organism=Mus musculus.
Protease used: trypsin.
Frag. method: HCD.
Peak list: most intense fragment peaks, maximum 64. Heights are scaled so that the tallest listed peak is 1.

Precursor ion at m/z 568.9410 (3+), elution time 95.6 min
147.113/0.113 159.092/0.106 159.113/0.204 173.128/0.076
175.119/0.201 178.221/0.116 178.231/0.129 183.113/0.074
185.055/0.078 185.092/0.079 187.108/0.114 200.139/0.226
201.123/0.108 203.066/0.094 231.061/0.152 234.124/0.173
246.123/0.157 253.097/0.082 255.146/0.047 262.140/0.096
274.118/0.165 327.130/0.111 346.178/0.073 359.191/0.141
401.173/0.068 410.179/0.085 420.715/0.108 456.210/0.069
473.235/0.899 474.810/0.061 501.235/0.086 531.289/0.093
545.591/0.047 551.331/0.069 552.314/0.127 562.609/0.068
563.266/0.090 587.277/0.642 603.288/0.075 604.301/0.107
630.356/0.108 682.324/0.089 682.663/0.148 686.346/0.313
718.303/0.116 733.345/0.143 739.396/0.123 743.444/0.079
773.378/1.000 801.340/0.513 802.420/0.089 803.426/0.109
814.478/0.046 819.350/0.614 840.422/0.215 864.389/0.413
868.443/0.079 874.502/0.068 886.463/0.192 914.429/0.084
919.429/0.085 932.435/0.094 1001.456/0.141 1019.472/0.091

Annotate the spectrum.
773.378 → y7
473.235 → y4
587.277 → y5
819.350 → b7
801.340 → b7-H2O
686.346 → y6
159.113 → internal-SV-CO
886.463 → y8
231.061 → b2
1001.456 → b9-H2O
718.303 → b6
187.108 → internal-SV
147.113 → y1
327.130 → internal-PND
201.123 → internal-IS
262.140 → y2
203.066 → a2
932.435 → b8
1019.472 → b9
563.266 → p-NH3+++
501.235 → b9-H2O++
410.179 → b7++
914.429 → b8-H2O
173.128 → internal-IS-CO
183.113 → internal-IS-H2O
346.178 → internal-PFT
456.210 → y4-NH3
401.173 → b7-H2O++

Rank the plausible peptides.
DDDKPFTISVNPNDK
Conf.: 99%

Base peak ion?
The ion observed at m/z 773.378 is y7. It represents the last 7 residues (SVNPNDK), charge 1+.

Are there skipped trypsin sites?
No, none.

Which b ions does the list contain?
b2, b6, b7, b8 and b9.